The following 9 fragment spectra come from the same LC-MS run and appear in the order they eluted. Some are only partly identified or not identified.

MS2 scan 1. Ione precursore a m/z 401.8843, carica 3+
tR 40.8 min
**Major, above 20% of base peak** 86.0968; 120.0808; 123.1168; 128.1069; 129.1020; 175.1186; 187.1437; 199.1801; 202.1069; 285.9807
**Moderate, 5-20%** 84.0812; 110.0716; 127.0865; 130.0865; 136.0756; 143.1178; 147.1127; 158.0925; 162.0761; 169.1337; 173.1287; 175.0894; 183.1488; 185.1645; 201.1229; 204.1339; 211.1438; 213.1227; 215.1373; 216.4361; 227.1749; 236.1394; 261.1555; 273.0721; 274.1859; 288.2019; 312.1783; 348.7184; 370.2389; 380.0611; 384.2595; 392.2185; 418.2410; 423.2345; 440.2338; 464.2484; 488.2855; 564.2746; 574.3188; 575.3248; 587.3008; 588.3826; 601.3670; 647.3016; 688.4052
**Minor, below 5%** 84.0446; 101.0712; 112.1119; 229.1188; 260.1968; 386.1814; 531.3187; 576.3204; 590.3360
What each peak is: 202.1069 b3-H2O 2+; 86.0968 imm L/I; 175.1186 y1; 120.0808 imm F; 110.0716 imm H; 587.3008 y4; 312.1783 y2; 440.2338 y3; 392.2185 y6 2+; 158.0925 y1-NH3; 101.0712 imm Q; 84.0446 imm Q-NH3
Candidate: [Acetyl]-QHLPVFQHR (0.45); else LLGVLAESC[Carbamidomethyl]GGK (0.05)
The fragments do not clearly separate these candidates.

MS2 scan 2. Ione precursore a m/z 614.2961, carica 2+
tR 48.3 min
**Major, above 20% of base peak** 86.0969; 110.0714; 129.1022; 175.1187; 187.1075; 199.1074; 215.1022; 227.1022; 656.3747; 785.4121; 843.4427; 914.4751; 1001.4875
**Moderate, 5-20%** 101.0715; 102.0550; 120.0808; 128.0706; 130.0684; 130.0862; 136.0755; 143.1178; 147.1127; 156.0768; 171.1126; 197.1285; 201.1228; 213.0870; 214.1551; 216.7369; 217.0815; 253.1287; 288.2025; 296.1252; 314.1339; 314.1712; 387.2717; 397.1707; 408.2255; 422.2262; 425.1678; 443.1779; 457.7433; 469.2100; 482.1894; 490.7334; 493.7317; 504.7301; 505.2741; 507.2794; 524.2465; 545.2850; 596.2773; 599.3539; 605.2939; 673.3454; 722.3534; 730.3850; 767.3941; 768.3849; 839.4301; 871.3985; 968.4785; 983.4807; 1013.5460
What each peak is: 199.1074 a2; 227.1022 b2; 1001.4875 y9; 215.1022 int DV; 187.1075 int DV-CO; 656.3747 y6; 86.0969 imm L/I; 175.1187 y1; 785.4121 y7; 314.1339 b3; 605.2939 precursor-H2O 2+; 387.2717 y3; 599.3539 y5; 288.2025 y2; 425.1678 b4-H2O; 296.1252 b3-H2O; 102.0550 imm E; 217.0815 int ES; 443.1779 b4; 768.3849 y7-NH3; 767.3941 y7-H2O; 983.4807 y9-H2O; 213.0870 int PD
Candidate: [Delta:H(2)C(2)]-AESEEGPDVLR (0.75)

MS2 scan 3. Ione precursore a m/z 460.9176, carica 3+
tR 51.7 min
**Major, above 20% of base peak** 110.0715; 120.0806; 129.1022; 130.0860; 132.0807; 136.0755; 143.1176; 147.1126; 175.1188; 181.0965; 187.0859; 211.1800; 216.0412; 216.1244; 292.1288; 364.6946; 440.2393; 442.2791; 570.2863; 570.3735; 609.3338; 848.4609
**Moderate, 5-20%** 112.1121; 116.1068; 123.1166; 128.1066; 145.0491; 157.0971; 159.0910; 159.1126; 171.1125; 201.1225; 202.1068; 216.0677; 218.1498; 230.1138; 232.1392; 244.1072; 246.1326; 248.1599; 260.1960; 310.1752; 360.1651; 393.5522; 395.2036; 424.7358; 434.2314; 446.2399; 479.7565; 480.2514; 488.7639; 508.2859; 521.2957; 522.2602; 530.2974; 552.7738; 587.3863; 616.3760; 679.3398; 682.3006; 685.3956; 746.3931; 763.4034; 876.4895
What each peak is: 136.0755 imm Y; 110.0715 imm H; 609.3338 y5; 175.1188 y1; 364.6946 y6-H2O 2+; 508.2859 y4; 395.2036 y3; 246.1326 y4-NH3 2+; 530.2974 y9 2+; 521.2957 y9-H2O 2+; 232.1392 y2; 746.3931 y6; 157.0971 a2; 522.2602 b5
Candidate: [Delta:H(2)C(2)]-TGHSLLHTLYGR (0.60)

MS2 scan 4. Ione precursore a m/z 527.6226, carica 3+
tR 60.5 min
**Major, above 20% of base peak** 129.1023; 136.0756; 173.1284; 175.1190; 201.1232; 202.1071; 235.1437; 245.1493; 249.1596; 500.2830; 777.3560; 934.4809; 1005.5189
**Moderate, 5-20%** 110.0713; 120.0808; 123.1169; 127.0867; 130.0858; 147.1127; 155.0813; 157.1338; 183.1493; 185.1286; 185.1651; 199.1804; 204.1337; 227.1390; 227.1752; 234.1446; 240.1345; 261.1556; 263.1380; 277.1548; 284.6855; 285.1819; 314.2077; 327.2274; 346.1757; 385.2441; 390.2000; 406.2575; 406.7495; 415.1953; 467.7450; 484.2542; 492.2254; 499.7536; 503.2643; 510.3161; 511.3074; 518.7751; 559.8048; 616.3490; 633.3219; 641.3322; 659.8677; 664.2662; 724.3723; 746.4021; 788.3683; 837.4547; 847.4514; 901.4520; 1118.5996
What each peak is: 136.0756 imm Y; 235.1437 a2; 1005.5189 y9; 934.4809 y8; 129.1023 y1-H2O; 1118.5996 y10; 559.8048 y10 2+; 263.1380 b2; 314.2077 int SIL; 633.3219 y5; 147.1127 y1; 659.8677 y12 2+; 503.2643 y9 2+; 847.4514 y7; 467.7450 y8 2+; 746.4021 y6; 130.0858 y1-NH3; 204.1337 y2; 616.3490 y11 2+; 385.2441 int SILA; 390.2000 y3
Candidate: VYSILASTLKDE[Carbamidomethyl]GK (0.60); else VYSILASTLKD[Carbamidomethyl]EGK (0.05)
Localization is not certain.

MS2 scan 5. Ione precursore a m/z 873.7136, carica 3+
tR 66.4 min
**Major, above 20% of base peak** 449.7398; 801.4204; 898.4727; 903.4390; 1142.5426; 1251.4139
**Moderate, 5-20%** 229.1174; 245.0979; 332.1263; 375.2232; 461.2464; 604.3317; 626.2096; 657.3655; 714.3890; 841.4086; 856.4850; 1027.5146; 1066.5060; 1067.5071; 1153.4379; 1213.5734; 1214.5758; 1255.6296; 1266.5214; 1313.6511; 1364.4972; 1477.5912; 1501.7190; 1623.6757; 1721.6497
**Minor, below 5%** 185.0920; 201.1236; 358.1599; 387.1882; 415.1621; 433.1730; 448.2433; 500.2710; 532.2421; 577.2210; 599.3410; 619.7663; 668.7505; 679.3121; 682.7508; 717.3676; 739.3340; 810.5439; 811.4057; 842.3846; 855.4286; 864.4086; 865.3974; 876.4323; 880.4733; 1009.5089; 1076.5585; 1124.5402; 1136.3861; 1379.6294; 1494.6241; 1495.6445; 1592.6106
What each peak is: 898.4727 y9; 449.7398 y9 2+; 1251.4139 b11; 1142.5426 y11; 801.4204 y8; 714.3890 y7; 1364.4972 b12; 461.2464 y4; 657.3655 y6; 1027.5146 y10; 1153.4379 b11-H3PO4; 1266.5214 b12-H3PO4; 626.2096 b11 2+; 1721.6497 b15; 229.1174 int DI; 1623.6757 b15-H3PO4; 1255.6296 y12; 1477.5912 b13; 201.1236 int DI-CO; 1009.5089 y10-H2O; 739.3340 b7; 1124.5402 y11-H2O; 358.1599 int LDE; 577.2210 b11-H3PO4 2+; 1136.3861 b10; 1494.6241 b14-H3PO4; 1592.6106 b14; 185.0920 int PS; 682.7508 b12 2+
Candidate: GLNTSHES[Phospho]DDDILDEPSGPVGTQR (0.80); else GLNTS[Phospho]HESDDDILDEPSGPVGTQR (0.05)
Localization is not certain.

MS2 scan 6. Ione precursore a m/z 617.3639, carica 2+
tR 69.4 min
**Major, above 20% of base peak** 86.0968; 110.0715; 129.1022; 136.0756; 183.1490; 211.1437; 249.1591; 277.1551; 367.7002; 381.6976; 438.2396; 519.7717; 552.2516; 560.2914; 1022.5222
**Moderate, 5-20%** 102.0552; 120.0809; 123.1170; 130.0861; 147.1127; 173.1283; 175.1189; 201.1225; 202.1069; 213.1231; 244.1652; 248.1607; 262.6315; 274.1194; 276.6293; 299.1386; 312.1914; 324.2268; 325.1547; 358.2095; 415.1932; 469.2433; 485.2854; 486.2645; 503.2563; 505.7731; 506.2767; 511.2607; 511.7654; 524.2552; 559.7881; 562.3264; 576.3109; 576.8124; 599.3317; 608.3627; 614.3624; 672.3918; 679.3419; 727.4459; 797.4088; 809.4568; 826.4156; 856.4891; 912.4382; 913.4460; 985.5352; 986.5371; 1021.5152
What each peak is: 86.0968 imm L/I; 129.1022 y1-H2O; 110.0715 imm H; 147.1127 y1; 672.3918 y6; 213.1231 b2; 130.0861 y1-NH3; 608.3627 precursor-H2O 2+; 248.1607 y2; 312.1914 b3; 809.4568 y7
Candidate: [Acetyl]-LGVLHPDVITK (0.35)

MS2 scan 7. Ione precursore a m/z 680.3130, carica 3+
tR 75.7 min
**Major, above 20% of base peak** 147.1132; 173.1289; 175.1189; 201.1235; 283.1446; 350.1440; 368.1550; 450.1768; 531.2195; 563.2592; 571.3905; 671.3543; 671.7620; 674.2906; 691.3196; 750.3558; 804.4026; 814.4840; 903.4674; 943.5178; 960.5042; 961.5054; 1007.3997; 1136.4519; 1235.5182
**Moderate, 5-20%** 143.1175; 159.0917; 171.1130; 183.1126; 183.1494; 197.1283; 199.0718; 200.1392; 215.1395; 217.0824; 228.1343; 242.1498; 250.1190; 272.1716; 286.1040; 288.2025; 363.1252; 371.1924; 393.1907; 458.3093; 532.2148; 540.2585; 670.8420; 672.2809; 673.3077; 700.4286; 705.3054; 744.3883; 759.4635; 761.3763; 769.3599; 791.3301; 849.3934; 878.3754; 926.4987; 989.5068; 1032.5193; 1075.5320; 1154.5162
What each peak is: 804.4026 y6; 691.3196 y5; 563.2592 y4; 175.1189 y1; 1136.4519 b9; 450.1768 y3; 531.2195 b4; 674.2906 y5-NH3; 903.4674 y7; 1235.5182 b10; 1007.3997 b8; 368.1550 b3; 350.1440 b3-H2O; 791.3301 b6; 242.1498 int LQ; 1032.5193 y8; 217.0824 int SE; 673.3077 y5-H2O; 199.0718 int SE-H2O; 705.3054 int PYSEEV; 878.3754 b7
Candidate: [Acetyl]-TSHYPYSEEVLQLC[Carbamidomethyl]DR (0.65)

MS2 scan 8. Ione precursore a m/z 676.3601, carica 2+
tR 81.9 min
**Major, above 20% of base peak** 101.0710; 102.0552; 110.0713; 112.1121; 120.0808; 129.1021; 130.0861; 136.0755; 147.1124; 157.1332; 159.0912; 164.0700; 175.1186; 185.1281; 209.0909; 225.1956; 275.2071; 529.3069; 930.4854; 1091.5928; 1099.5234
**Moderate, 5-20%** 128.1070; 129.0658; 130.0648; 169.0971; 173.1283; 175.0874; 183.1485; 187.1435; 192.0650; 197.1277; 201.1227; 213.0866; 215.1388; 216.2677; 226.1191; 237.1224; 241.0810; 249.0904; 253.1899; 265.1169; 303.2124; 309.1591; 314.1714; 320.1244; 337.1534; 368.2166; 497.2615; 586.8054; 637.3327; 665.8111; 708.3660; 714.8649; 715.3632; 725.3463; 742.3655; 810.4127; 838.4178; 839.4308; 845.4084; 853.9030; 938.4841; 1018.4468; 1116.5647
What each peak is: 129.1021 y1-H2O; 225.1956 a2; 147.1124 y1; 110.0713 imm H; 1099.5234 y9; 130.0861 y1-NH3; 112.1121 a1; 102.0552 imm E; 253.1899 b2; 725.3463 y6-NH3; 497.2615 b4; 368.2166 b3; 742.3655 y6
Candidate: [Delta:H(2)C(2)]-ILDEIEEHSIK (0.40)

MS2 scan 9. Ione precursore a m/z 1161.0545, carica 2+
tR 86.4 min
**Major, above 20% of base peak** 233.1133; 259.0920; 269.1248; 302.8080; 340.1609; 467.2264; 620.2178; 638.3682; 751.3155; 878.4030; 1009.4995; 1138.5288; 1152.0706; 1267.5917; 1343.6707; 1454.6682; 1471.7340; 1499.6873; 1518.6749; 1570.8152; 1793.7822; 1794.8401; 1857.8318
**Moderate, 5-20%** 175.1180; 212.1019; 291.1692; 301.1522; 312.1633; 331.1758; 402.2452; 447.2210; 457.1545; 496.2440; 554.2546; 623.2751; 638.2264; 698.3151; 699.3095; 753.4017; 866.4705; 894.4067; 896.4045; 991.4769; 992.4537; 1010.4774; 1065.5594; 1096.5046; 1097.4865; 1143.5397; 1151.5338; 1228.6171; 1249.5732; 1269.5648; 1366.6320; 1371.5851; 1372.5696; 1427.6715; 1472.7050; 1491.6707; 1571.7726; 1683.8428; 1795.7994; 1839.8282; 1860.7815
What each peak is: 1471.7340 y12; 259.0920 b2; 1152.0706 precursor-H2O 2+; 1570.8152 y13; 751.3155 b6; 620.2178 b5-H2O; 1343.6707 y11; 638.3682 y5; 638.2264 b5; 457.1545 b4-H2O; 1065.5594 y9; 175.1180 y1; 402.2452 y3; 866.4705 y7; 753.4017 y6
Candidate: [Acetyl]-SEESYLVQDYAQLDHVQVR (0.80)

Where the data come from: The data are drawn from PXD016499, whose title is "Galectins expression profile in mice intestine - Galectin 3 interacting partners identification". The sample is from Mus musculus. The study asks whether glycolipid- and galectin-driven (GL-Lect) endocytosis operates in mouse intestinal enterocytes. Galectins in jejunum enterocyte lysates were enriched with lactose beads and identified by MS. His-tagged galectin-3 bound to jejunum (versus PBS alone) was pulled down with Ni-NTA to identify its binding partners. The sample was digested using trypsin. Fragmented by HCD.